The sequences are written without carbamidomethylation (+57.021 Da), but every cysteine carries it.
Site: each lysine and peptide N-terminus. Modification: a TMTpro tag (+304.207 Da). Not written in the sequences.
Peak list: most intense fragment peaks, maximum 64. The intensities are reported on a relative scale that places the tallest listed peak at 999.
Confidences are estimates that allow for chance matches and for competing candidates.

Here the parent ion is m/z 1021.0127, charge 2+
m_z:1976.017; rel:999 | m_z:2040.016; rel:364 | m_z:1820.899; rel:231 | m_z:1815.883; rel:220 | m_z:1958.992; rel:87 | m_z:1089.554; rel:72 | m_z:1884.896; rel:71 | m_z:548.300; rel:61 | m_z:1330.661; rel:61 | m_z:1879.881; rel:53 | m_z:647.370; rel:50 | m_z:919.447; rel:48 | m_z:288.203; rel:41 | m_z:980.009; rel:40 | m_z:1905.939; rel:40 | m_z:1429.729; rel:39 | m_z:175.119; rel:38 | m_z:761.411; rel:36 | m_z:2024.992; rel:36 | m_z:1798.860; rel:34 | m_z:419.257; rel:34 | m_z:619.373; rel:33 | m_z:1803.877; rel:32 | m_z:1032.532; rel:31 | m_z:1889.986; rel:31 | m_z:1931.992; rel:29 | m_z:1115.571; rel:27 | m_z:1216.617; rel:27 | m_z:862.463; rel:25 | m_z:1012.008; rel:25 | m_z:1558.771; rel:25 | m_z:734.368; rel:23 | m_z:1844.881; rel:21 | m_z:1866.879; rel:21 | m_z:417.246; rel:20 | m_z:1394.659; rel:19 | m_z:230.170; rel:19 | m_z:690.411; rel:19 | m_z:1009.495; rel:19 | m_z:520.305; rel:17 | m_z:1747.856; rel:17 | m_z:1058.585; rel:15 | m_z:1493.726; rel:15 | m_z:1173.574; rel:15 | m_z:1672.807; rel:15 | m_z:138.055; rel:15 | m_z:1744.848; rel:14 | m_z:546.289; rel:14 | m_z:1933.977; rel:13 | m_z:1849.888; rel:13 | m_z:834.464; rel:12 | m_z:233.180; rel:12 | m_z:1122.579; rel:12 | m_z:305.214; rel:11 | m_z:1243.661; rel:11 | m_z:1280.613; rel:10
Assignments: 175.119 -> y1, 288.203 -> y2, 417.246 -> y3, 546.289 -> y4, 734.368 -> y6, 919.447 -> y8, 1032.532 -> y9, 1280.613 -> y11, 1394.659 -> y12, 1493.726 -> y13, 419.257 -> b1, 548.300 -> b2, 647.370 -> b3, 761.411 -> b4, 862.463 -> b5, 1009.495 -> b6, 1122.579 -> b7, 1115.571 -> y10-CH4SO, 1216.617 -> y11-CH4SO, 1330.661 -> y12-CH4SO, 1429.729 -> y13-CH4SO, 1558.771 -> y14-CH4SO, 1058.585 -> b7-CH4SO, 1243.661 -> b9-CH4SO, 1849.888 -> b14-NH3, 520.305 -> a2, 619.373 -> a3, 834.464 -> a5, 1012.008 -> prec-H2O++, 305.214 -> whole tag
Matches:
* NEVNTM(ox)LGQSTEELR, very strong, 99%
Modified residues: oxidation on M6; Elemental formula: C77[13C]7H142N22[15N]2O32S; Calculated mass: 2040.0118 Da; Share of listed intensity explained: 24%; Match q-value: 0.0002; Neutral mass: 2040.011 Da; Residues the ladder does not order: G8-Q9, S10-T11

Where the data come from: Material from Rattus norvegicus was analysed. Sample conditions: material: hippocampus; time: young adult (8 weeks old at start); tmt mix: ethanol gavage and water gavage rats; fraction: 10. Peptides were produced with trypsin as the protease. The peptides were measured on Q Exactive HF.